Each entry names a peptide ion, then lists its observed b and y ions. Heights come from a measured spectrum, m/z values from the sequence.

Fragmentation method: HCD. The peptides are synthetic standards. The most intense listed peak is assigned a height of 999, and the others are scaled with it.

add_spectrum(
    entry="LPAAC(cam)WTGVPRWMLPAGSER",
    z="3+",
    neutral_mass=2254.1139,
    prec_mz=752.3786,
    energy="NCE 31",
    peaks=[(175.119, 196, "y1"), (211.144, 261, "b2"), (282.181, 152, "b3"), (308.656, 54, "y6²⁺"), (353.218, 76, "b4"), (513.249, 54, "b5"), (605.313, 22, "b11²⁺"), (616.305, 174, "y6"), (650.335, 348, "y11²⁺"), (699.869, 43, "y12²⁺"), (728.380, 380, "y13²⁺"), (729.389, 119, "y7"), (763.873, 43, "b13²⁺"), (778.904, 586, "y14²⁺"), (820.415, 33, "b14²⁺"), (857.397, 33, "b8"), (860.429, 22, "y8"), (871.943, 543, "y15²⁺"), (951.959, 706, "y16²⁺"), (956.466, 43, "b9"), (987.477, 858, "y17²⁺"), (1022.996, 999, "y18²⁺"), (1041.008, 33, "b19²⁺"), (1046.509, 54, "y9"), (1071.522, 369, "y19²⁺")]
)

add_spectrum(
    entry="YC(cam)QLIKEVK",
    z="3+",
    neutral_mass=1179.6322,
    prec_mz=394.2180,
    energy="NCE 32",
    peaks=[(147.113, 999, "y1"), (246.181, 969, "y2"), (252.163, 30, "y4²⁺"), (308.705, 60, "y5²⁺"), (324.101, 350, "b2"), (365.247, 40, "y6²⁺"), (375.224, 400, "y3"), (429.276, 30, "y7²⁺"), (452.160, 310, "b3"), (503.319, 649, "y4"), (509.292, 310, "y8²⁺"), (565.244, 110, "b4"), (616.403, 350, "y5"), (678.328, 20, "b5"), (729.487, 390, "y6"), (857.545, 40, "y7")]
)

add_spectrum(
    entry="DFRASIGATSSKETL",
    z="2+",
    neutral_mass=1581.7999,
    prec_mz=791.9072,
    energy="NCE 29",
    peaks=[(132.102, 51, "y1"), (233.150, 102, "y2"), (362.192, 34, "y3"), (419.204, 85, "b3"), (460.235, 34, "b9²⁺"), (490.287, 135, "y4"), (611.315, 51, "b12²⁺"), (664.351, 51, "y6"), (675.836, 999, "b13²⁺"), (690.357, 169, "b6"), (726.360, 508, "b14²⁺"), (734.394, 440, "y14²⁺"), (747.378, 102, "b7"), (765.399, 68, "y7"), (818.416, 288, "b8"), (893.457, 51, "y9"), (919.463, 254, "b9"), (1006.495, 271, "b10"), (1093.527, 423, "b11"), (1221.622, 152, "b12"), (1350.665, 34, "b13")]
)

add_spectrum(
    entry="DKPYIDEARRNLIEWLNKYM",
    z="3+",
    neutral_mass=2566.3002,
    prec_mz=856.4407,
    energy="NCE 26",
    peaks=[(244.129, 333, "b2"), (313.122, 666, "y2"), (818.443, 999, "y12²⁺"), (1007.031, 333, "b16²⁺"), (1064.053, 166, "b17²⁺"), (1128.100, 666, "b18²⁺"), (1162.596, 833, "y18²⁺")]
)

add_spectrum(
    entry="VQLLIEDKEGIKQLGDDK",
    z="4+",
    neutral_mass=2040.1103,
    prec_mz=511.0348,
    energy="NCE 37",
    peaks=[(147.113, 320, "y1"), (228.134, 639, "b2"), (262.140, 999, "y2"), (341.218, 150, "b3"), (377.167, 90, "y3"), (402.217, 50, "y7²⁺"), (434.188, 390, "y4"), (454.302, 30, "b4"), (487.269, 50, "y9²⁺"), (529.946, 50, "y14³⁺"), (547.272, 370, "y5"), (551.791, 40, "y10²⁺"), (567.640, 20, "y15³⁺"), (615.838, 260, "y11²⁺"), (673.352, 290, "y12²⁺"), (675.331, 210, "y6"), (737.873, 410, "y13²⁺"), (794.415, 420, "y14²⁺"), (803.426, 240, "y7"), (850.957, 140, "y15²⁺"), (907.499, 10, "y16²⁺"), (916.510, 50, "y8"), (973.531, 260, "y9"), (1102.574, 160, "y10"), (1230.669, 30, "y11"), (1345.696, 40, "y12"), (1474.738, 20, "y13")]
)